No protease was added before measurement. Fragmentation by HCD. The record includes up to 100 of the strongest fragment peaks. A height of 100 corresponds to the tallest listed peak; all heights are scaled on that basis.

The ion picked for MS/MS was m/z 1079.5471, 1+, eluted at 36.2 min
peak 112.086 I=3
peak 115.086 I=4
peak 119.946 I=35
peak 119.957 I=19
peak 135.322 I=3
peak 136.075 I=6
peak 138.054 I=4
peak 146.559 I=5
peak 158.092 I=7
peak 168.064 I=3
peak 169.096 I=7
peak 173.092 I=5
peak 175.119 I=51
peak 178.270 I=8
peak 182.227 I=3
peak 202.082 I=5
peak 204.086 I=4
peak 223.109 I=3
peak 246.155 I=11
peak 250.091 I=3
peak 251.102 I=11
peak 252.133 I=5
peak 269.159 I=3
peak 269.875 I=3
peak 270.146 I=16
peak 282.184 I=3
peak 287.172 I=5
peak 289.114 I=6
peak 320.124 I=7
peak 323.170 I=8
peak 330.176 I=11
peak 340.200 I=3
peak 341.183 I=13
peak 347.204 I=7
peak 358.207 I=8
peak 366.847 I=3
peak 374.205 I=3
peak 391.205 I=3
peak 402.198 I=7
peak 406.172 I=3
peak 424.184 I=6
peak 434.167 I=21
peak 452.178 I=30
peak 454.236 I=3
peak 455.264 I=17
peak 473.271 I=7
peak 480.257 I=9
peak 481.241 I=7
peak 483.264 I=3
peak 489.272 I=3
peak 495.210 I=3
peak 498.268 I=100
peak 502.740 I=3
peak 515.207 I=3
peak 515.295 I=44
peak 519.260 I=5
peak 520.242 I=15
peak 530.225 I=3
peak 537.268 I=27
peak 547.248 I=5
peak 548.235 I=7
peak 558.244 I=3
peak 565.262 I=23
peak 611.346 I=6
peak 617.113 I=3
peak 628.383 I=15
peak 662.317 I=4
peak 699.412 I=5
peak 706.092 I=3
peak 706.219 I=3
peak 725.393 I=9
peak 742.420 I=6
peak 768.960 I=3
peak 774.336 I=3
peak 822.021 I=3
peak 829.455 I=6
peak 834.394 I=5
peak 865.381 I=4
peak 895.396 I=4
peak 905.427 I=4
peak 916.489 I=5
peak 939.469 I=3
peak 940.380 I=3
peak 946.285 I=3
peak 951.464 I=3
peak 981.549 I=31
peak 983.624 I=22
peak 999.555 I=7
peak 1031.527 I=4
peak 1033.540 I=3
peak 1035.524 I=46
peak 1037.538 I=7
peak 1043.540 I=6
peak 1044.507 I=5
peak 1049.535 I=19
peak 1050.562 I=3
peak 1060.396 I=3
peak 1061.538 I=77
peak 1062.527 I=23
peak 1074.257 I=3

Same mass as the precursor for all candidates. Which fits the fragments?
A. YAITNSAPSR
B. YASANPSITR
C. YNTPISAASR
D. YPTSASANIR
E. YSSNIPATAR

Choice E, YSSNIPATAR. The counts of b and y ions that match are 3 for A, 3 for B, 3 for C, 4 for D and 14 for E.

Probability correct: 99%
Peak assignments: {"112.09": "imm R-NH3", "136.08": "imm Y", "169.10": "internal PA", "173.09": "internal AT", "175.12": "y1", "202.08": "internal SN", "223.11": "a2", "246.16": "y2", "251.10": "b2", "252.13": "internal PAT-H2O", "270.15": "internal PAT", "282.18": "internal IPA", "289.11": "internal SSN", "341.18": "internal PATA", "347.20": "y3", "402.20": "internal SSNI", "424.18": "a4", "452.18": "b4", "498.27": "y5-NH3", "515.30": "y5", "537.27": "a5", "547.25": "b5-H2O", "548.24": "b5-NH3", "565.26": "b5", "611.35": "y6-NH3", "628.38": "y6", "662.32": "b6", "725.39": "y7-NH3", "742.42": "y7", "829.46": "y8", "834.39": "b8", "905.43": "b9", "916.49": "y9", "1061.54": "precursor-H2O", "1062.53": "precursor-NH3"}